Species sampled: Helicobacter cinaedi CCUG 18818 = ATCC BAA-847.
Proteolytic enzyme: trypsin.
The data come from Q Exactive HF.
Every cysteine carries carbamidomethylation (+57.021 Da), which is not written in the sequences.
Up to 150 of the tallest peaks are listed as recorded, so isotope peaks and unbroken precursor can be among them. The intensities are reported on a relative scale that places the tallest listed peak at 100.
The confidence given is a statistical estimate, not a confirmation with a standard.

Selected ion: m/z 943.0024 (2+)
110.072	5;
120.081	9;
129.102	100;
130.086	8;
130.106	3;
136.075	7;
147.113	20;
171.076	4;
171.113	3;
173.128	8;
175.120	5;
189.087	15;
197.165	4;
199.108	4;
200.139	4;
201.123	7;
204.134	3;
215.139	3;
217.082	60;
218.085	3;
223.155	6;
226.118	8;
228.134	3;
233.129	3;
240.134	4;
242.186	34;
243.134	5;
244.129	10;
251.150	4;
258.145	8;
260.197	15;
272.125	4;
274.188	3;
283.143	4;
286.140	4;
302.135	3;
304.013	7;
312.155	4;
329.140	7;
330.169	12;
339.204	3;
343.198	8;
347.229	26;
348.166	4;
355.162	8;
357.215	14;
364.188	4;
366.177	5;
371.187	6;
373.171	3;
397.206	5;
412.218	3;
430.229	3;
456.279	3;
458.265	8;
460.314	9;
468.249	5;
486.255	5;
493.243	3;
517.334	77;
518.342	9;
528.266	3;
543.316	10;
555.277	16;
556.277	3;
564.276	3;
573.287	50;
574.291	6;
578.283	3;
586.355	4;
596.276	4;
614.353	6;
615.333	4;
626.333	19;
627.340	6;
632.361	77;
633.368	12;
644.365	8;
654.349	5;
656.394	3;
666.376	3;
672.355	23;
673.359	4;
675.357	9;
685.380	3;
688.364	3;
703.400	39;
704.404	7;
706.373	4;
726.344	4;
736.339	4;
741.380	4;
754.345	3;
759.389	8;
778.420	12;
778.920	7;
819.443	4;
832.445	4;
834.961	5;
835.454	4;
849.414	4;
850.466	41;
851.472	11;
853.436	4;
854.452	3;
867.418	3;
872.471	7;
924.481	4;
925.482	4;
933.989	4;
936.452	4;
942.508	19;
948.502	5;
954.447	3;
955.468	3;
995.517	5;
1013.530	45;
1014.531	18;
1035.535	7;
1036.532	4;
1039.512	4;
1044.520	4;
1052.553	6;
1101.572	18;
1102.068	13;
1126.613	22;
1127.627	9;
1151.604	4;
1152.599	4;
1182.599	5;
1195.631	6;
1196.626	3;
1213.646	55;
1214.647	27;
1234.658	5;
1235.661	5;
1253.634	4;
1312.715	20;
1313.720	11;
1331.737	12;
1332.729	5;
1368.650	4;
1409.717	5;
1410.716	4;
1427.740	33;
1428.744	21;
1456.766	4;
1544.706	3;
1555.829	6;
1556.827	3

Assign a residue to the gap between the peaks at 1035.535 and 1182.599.
Peak-to-peak difference 147.064; matches phenylalanine (F), residue mass 147.068.

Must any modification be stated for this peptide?
Yes. Modification list: deamidation on N12.

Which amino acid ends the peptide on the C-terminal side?
Lysine, i.e. K.

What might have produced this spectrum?
SELKDVSLYFAN(deam)GLSLK 0.99

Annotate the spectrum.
[(120.081, "imm F"), (129.102, "y1-H2O"), (130.086, "y1-NH3"), (130.106, "y1-H2O isotope"), (136.075, "imm Y"), (147.113, "y1"), (171.113, "internal GL"), (173.128, "internal SL-CO"), (189.087, "a2"), (201.123, "internal SL"), (215.139, "internal EL-CO"), (217.082, "b2"), (218.085, "b2 isotope"), (240.134, "internal GLS-H2O"), (242.186, "y2-H2O"), (243.134, "internal EL"), (244.129, "internal KD"), (258.145, "internal GLS"), (260.197, "y2"), (286.140, "internal N(deam)GL"), (302.135, "internal DVS"), (312.155, "b3-H2O"), (330.169, "b3"), (343.198, "internal KDV"), (347.229, "y3"), (357.215, "internal LKD"), (364.188, "internal SLY"), (373.171, "internal N(deam)GLS"), (430.229, "internal KDVS"), (456.279, "internal LKDV"), (458.265, "b4"), (460.314, "y4"), (486.255, "internal ELKD"), (517.334, "y5"), (518.342, "y5 isotope"), (555.277, "b5-H2O"), (556.277, "b5-H2O isotope"), (573.287, "b5"), (574.291, "b5 isotope"), (614.353, "y6-H2O"), (615.333, "y6-NH3"), (632.361, "y6"), (633.368, "y6 isotope"), (644.365, "a6"), (654.349, "b6-H2O"), (672.355, "b6"), (673.359, "b6 isotope"), (703.400, "y7"), (704.404, "y7 isotope"), (741.380, "b7-H2O"), (759.389, "b7"), (778.420, "y14++"), (778.920, "y14++ isotope"), (834.961, "y15++"), (850.466, "y8"), (851.472, "y8 isotope"), (872.471, "b8"), (933.989, "precursor-H2O++"), (995.517, "y9-H2O"), (1013.530, "y9"), (1014.531, "y9 isotope"), (1035.535, "b9"), (1036.532, "b9 isotope"), (1126.613, "y10"), (1182.599, "b10"), (1195.631, "y11-H2O"), (1196.626, "y11-H2O isotope"), (1213.646, "y11"), (1214.647, "y11 isotope"), (1253.634, "b11"), (1312.715, "y12"), (1313.720, "y12 isotope"), (1427.740, "y13"), (1428.744, "y13 isotope"), (1555.829, "y14"), (1556.827, "y14 isotope")]

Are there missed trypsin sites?
The chain stayed uncut after K4, which makes 1.

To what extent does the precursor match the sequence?
The calculated value is m/z 943.0013, and the resulting error is +1.2 ppm.

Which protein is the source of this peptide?
Carbamoyl phosphate synthase small chain (carA, A0AAI8MKJ3), residues 2 to 18.

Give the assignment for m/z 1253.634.
At m/z 1253.634: b11, corresponding to the first 11 residues (SELKDVSLYFA), charge 1+.